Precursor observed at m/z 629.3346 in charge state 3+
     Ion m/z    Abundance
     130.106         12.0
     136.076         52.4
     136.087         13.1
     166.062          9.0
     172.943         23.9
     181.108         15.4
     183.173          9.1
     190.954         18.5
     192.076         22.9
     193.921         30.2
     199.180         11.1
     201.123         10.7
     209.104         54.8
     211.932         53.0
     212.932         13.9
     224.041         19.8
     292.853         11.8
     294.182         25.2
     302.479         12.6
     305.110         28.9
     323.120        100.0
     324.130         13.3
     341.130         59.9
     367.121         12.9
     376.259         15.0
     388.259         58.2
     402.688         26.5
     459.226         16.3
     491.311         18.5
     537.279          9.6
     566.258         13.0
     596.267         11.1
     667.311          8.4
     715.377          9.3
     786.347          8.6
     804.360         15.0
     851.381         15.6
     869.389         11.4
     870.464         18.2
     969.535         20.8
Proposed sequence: AHDLETHIVGVSLGYKF
Probability: 0.99
Also possible: none close
Modified residues: none
Monoisotopic mass: 1884.9734 Da
Precursor error: +4.5 ppm
Share of listed intensity explained: 34%
Backbone bonds with an ion: 10 of 16
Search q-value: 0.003
From protein: Membrane protein involved in aromatic hydrocarbon degradation (DFE_3330, A0A2Z6B3P9)
Protein's organism: Desulfovibrio ferrophilus
Measured neutral mass: 1884.982 Da
Explained peaks: 294.182 (y2), 870.464 (y8), 969.535 (y9), 209.104 (b2), 324.130 (b3), 566.258 (b5), 667.311 (b6), 804.360 (b7), 402.688 (b7 2+), 459.226 (b8 2+), 537.279 (b10 2+), 715.377 (b14 2+), 786.347 (b7-H2O), 181.108 (a2), 136.076 (immonium Y)

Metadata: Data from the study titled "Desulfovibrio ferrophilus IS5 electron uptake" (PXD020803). The sample was prepared from Desulfovibrio ferrophilus. Conditions of this sample: strain: IS5; material: whole cells. The proteins had been digested by trypsin. Note that the instrument was Q Exactive HF.